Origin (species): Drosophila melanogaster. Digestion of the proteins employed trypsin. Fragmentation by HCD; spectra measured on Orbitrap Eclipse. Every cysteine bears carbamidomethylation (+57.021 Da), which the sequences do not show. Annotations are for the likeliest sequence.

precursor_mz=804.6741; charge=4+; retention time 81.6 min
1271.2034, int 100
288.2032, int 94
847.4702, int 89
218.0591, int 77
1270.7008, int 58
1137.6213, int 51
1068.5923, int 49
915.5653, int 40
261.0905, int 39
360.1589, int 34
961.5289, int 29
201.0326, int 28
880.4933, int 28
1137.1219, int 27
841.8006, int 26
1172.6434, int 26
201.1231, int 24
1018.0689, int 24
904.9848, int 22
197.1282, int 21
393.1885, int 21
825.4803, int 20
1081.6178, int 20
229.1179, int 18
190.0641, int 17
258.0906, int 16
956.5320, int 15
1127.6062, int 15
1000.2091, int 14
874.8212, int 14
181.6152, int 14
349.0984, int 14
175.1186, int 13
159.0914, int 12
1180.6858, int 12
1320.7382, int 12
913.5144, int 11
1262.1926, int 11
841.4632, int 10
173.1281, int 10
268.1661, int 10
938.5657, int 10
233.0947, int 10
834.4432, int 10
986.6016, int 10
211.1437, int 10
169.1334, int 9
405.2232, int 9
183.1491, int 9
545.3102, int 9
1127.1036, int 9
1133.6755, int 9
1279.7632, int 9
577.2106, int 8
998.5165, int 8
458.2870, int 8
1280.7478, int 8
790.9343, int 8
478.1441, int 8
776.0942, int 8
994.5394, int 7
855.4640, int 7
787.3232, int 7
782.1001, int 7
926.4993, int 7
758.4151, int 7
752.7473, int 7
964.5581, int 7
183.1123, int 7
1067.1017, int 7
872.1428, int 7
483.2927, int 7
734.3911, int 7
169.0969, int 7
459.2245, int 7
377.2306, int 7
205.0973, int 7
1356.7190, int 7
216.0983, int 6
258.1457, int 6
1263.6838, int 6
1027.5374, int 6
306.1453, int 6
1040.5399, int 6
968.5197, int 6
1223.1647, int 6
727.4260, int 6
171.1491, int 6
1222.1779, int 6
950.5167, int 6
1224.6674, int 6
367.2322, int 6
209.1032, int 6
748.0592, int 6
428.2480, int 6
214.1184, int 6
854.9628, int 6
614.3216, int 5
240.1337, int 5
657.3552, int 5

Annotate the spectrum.
175.1186 -> y1, 288.2032 -> y2, 614.3216 -> y5, 904.9848 -> y15^2, 961.5289 -> y16^2, 1018.0689 -> y17^2, 1068.5923 -> y18^2, 1137.1219 -> y19^2, 758.4151 -> y19^3, 1172.6434 -> y20^2, 782.1001 -> y20^3, 1222.1779 -> y21^2, 1270.7008 -> y22^2, 847.4702 -> y22^3, 880.4933 -> y23^3, 913.5144 -> y24^3, 956.5320 -> y25^3, 1000.2091 -> y26^3, 218.0591 -> b2, 349.0984 -> b3, 478.1441 -> b4, 577.2106 -> b5, 1262.1926 -> y22-NH3^2, 190.0641 -> a2, 169.1334 -> int(VP-CO), 173.1281 -> int(IS-CO), 183.1123 -> int(IS-H2O), 197.1282 -> int(VP), 201.1231 -> int(IS), 209.1032 -> int(AH), 229.1179 -> int(EV), 233.0947 -> int(ME-CO), 261.0905 -> int(ME), 268.1661 -> int(PVA), 360.1589 -> int(MEV), 367.2322 -> int(VPVA), 405.2232 -> int(PVAH), 459.2245 -> int(MEVV), 1137.6213 -> y19^2 iso1, 1271.2034 -> y22^2 iso1

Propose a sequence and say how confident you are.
{"GCMEVVPVAHTLITQISSIRVYFPNDLR": 0.99}

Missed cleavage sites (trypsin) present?
1: after R20.

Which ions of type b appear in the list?
b2, b3, b4 and b5.